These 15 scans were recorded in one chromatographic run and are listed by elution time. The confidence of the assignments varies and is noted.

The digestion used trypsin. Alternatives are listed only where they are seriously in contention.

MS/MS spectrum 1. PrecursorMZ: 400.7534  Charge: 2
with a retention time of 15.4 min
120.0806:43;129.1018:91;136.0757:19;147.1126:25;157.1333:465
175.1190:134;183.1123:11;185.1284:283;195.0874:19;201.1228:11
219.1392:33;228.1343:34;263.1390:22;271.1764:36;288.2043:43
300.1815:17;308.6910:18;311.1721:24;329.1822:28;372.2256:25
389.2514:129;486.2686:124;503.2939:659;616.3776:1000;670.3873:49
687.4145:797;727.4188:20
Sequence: LAINTIR, probability 95%
Peak identities: 175.1190 y1, 288.2043 y2, 389.2514 y3, 503.2939 y4, 616.3776 y5, 308.6910 y5++, 687.4145 y6, 185.1284 b2, 271.1764 y2-NH3, 372.2256 y3-NH3, 486.2686 y4-NH3, 300.1815 y5-NH3++, 670.3873 y6-NH3, 157.1333 a2, 228.1343 internal IN, 311.1721 internal INT-H2O, 329.1822 internal INT

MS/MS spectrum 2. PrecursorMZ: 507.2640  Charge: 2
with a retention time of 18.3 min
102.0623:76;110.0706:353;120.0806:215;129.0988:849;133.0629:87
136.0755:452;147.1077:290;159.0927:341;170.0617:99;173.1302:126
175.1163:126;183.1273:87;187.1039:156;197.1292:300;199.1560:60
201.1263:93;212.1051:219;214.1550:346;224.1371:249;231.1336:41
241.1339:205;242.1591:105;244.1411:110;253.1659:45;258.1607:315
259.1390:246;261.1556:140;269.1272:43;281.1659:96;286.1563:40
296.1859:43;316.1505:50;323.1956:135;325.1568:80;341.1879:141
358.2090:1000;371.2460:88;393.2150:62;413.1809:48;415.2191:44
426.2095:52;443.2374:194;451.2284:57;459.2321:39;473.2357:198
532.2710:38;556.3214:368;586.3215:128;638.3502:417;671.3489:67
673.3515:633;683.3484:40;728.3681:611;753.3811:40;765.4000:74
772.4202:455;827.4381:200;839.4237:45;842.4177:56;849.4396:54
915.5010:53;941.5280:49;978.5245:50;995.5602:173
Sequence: WVGDLPNGR, probability 95%
Peak identities: 443.2374 y4, 556.3214 y5, 671.3489 y6, 728.3681 y7, 827.4381 y8, 286.1563 b2, 426.2095 y4-NH3, 258.1607 a2, 159.0927 immonium W
Likely also present: QLVSLDPNK/2 at m/z 507.29, with 261.1556 y2, 358.2090 y3, 473.2357 y4, 586.3215 y5, 673.3515 y6, 772.4202 y7

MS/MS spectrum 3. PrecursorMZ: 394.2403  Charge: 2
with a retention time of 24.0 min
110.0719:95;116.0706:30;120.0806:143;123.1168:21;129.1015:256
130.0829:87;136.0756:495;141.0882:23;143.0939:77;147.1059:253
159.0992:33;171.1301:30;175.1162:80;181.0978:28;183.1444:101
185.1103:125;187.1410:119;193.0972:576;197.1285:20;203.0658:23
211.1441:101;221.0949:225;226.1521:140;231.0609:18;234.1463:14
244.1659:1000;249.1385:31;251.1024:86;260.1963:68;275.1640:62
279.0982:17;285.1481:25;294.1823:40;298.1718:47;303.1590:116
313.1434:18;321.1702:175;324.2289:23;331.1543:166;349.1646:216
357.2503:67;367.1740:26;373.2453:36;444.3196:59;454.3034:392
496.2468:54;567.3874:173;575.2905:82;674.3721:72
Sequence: GYIPLPK, probability 70%
Peak identities: 244.1659 y2, 357.2503 y3, 454.3034 y4, 567.3874 y5, 221.0949 b2, 129.1015 y1-H2O, 193.0972 a2, 211.1441 internal IP, 324.2289 internal IPL, 136.0756 immonium Y

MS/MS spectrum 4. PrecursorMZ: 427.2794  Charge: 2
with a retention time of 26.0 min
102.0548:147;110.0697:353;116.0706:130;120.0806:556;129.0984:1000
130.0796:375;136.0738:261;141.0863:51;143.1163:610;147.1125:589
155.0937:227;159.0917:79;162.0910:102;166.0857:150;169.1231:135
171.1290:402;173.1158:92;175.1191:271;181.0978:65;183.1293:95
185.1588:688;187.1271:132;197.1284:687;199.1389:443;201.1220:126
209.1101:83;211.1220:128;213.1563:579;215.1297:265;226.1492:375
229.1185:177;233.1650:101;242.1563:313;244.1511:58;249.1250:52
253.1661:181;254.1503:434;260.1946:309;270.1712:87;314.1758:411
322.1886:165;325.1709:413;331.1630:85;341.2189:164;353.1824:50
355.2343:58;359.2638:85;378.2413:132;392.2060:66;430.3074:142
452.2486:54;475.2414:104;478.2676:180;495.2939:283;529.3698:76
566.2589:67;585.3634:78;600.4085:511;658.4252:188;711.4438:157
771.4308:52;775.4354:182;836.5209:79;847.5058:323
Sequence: unidentified

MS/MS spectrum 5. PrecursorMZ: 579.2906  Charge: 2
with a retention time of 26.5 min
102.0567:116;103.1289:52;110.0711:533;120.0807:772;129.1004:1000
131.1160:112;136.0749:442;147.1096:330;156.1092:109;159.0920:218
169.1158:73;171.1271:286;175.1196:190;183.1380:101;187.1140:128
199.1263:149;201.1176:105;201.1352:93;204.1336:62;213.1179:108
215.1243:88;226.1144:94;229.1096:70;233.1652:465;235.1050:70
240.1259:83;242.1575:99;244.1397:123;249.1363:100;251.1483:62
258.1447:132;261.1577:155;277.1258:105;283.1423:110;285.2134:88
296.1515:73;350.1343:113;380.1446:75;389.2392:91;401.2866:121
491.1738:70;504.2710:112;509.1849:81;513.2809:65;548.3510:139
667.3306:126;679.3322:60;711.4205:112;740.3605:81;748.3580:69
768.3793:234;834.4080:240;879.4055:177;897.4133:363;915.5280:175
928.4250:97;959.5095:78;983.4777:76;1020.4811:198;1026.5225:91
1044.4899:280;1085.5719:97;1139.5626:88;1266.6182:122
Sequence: IFETYDIEK, probability 98%
Peak identities: 389.2392 y3, 504.2710 y4, 667.3306 y5, 768.3793 y6, 897.4133 y7, 1044.4899 y8, 261.1577 b2, 258.1447 y2-H2O, 879.4055 y7-H2O, 233.1652 a2, 380.1446 internal TYD, 509.1849 internal ETYD, 102.0567 immonium E, 120.0807 immonium F, 136.0749 immonium Y

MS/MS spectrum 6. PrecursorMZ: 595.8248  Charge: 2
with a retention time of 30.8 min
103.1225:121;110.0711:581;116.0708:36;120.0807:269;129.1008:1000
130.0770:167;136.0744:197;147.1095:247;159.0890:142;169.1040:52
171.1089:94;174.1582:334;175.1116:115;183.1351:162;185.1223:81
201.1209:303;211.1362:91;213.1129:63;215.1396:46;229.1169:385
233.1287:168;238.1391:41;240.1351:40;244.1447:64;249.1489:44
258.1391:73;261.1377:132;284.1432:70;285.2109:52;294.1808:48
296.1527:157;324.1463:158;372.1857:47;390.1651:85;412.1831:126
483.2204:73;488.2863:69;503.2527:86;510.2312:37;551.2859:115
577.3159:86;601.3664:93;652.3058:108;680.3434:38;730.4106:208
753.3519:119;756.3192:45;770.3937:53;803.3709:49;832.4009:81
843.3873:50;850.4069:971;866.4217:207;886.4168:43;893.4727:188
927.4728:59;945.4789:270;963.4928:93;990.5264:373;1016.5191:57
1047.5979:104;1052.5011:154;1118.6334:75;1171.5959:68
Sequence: LSPYELVQNK, probability 95%
Peak identities: 488.2863 y4, 601.3664 y5, 730.4106 y6, 893.4727 y7, 990.5264 y8, 201.1209 b2, 129.1008 y1-H2O, 372.1857 y3-NH3, 136.0744 immonium Y
Likely also present: VEIPTFQSDR/2 at m/z 596.30, with 229.1169 b2, 652.3058 y5, 753.3519 y6, 850.4069 y7, 963.4928 y8

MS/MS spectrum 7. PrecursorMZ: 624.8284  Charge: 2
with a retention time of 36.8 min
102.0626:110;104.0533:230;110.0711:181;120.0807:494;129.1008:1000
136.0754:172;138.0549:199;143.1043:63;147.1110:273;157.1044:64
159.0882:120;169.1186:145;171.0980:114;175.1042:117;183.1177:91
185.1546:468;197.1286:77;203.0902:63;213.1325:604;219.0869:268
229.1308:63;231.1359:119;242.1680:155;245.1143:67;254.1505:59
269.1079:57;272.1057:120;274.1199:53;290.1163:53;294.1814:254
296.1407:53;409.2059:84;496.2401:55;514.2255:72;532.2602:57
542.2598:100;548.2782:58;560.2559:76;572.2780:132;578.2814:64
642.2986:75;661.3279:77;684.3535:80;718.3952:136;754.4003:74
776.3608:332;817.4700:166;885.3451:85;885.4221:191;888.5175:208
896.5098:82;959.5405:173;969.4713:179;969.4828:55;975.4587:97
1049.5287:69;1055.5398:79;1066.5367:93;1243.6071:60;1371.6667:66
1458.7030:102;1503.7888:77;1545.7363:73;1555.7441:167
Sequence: ASMAAVESEIIK, probability 90%
Peak identities: 147.1110 y1, 718.3952 y6, 817.4700 y7, 888.5175 y8, 959.5405 y9, 290.1163 b3, 129.1008 y1-H2O, 272.1057 b3-H2O, 642.2986 b7-H2O, 104.0533 immonium M
Likely also present: IVIKPSEEAQGFYDFK/3 at m/z 624.33, with 294.1814 y2, 409.2059 y3, 776.3608 y6, 896.5098 b8, 975.4587 y8

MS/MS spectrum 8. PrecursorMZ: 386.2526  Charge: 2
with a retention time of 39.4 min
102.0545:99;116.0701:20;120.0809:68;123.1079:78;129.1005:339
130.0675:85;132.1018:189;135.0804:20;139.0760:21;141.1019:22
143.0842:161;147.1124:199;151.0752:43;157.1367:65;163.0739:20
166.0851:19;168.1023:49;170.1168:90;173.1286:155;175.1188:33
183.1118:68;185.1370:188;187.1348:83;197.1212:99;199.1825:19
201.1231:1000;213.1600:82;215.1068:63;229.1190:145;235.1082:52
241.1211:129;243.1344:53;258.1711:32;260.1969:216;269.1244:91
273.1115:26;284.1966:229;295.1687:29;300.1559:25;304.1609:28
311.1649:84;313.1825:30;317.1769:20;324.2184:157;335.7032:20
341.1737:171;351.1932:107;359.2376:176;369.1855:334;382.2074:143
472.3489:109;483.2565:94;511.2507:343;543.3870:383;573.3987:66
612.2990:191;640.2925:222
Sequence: no confident match

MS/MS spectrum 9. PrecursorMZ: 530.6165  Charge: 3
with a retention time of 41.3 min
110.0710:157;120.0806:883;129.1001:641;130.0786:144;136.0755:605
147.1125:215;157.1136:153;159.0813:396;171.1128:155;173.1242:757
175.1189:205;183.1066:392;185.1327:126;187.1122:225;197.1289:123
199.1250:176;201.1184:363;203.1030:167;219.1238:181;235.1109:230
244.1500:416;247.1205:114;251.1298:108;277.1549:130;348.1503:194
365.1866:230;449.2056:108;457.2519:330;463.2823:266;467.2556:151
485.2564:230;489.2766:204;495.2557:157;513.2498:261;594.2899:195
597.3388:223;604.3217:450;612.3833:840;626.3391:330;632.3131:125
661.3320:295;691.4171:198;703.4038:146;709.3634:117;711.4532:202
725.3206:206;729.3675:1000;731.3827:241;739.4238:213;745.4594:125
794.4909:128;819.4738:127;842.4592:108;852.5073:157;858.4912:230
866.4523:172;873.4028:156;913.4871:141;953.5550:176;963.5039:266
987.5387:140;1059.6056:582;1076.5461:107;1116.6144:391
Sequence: EASLLYAIPHNSFK, probability 95%
Peak identities: 147.1125 y1, 495.2557 y4, 632.3131 y5, 729.3675 y6, 365.1866 y6++, 913.4871 y8, 457.2519 y8++, 1076.5461 y9, 277.1549 y2-NH3, 110.0710 immonium H, 120.0806 immonium F, 136.0755 immonium Y
Likely also present: VGDTVYTLLHGASVR/3 at m/z 529.96, with 175.1189 y1, 489.2766 y5, 626.3391 y6, 739.4238 y7, 852.5073 y8, 953.5550 y9, 1116.6144 y10

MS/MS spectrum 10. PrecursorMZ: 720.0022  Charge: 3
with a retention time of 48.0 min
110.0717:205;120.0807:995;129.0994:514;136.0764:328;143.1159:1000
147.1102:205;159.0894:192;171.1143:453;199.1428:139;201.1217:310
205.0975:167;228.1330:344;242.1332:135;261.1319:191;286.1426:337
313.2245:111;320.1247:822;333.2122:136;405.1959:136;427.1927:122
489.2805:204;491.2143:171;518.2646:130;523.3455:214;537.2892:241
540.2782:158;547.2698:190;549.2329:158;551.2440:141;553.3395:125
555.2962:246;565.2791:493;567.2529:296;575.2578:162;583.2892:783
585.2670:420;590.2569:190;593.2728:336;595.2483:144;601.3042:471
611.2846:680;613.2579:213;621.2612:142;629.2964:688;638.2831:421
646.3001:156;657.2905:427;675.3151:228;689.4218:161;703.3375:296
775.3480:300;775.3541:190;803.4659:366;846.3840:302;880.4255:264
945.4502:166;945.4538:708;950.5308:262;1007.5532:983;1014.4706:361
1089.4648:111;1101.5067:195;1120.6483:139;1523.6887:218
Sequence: none found

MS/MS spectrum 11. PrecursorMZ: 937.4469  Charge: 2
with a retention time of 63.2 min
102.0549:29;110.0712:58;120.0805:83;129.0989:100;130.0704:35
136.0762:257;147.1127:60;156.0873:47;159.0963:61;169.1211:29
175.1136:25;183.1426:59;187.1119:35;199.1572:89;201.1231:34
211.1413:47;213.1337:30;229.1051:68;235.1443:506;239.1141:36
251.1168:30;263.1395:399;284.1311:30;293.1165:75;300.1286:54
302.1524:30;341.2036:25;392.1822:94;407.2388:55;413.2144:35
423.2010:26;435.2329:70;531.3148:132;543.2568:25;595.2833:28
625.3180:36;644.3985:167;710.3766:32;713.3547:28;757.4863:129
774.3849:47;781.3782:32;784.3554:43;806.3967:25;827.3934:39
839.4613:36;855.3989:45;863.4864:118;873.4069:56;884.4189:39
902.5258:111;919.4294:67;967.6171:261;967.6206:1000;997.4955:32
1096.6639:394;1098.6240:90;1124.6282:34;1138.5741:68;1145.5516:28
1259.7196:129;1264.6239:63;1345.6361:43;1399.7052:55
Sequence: no confident match

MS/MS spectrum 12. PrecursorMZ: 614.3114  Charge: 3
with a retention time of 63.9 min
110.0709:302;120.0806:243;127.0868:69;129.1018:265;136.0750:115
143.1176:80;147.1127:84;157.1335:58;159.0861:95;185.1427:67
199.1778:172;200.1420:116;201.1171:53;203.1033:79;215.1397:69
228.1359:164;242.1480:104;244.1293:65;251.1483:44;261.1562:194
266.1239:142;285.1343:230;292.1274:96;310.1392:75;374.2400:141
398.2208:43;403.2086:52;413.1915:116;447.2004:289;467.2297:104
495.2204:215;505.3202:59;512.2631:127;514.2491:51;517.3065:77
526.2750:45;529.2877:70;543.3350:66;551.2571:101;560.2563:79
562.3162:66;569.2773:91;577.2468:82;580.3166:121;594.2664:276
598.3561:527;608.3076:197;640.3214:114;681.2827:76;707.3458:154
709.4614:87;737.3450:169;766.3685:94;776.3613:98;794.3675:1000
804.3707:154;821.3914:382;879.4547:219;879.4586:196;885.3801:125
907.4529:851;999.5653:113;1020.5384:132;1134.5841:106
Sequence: none found

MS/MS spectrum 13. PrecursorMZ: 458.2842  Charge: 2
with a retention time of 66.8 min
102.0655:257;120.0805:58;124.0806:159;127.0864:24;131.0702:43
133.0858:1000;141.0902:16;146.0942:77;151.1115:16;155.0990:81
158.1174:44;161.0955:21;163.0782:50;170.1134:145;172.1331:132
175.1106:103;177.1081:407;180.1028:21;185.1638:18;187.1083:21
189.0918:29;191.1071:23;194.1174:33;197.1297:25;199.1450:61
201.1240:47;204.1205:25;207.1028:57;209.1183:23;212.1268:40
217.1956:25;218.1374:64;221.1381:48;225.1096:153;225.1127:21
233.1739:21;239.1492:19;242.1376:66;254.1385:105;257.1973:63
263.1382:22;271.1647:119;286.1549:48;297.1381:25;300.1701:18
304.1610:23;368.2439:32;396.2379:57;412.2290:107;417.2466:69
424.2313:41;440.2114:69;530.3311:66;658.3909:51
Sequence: KKELLER, probability 40%; or ASKVLIER, probability 5%
More than one sequence is compatible with the scan.
Peak identities (first sequence): 304.1610 y2, 417.2466 y3, 530.3311 y4, 257.1973 b2, 286.1549 y2-H2O

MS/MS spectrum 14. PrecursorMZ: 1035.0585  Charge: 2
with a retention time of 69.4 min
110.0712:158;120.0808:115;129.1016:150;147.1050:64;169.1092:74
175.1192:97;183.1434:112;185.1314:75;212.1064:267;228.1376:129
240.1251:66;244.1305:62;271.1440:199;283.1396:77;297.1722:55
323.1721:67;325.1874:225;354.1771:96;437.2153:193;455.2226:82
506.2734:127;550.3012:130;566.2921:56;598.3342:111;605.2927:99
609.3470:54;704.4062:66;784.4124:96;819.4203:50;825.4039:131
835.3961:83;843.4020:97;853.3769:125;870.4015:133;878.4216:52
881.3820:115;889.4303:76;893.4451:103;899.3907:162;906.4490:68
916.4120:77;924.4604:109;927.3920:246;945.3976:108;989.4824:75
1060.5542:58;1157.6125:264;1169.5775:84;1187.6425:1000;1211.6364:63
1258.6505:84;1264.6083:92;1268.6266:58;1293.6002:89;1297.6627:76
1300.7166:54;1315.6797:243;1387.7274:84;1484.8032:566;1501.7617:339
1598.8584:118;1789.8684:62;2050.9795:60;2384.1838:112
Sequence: none found

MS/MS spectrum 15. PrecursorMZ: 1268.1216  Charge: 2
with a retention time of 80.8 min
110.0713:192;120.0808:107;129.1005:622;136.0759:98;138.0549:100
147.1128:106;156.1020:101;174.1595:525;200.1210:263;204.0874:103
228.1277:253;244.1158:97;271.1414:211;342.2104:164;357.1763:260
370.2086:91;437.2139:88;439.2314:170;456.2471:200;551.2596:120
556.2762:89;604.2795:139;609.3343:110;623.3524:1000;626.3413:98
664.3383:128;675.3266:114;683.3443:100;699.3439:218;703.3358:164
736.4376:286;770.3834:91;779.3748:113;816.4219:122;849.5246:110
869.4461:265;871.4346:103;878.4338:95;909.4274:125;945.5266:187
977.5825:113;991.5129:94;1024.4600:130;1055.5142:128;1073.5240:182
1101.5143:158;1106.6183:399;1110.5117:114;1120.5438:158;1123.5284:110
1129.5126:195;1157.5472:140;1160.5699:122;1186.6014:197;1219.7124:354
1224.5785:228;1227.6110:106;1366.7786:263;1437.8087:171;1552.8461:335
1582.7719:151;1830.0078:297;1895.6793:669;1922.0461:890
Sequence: unassigned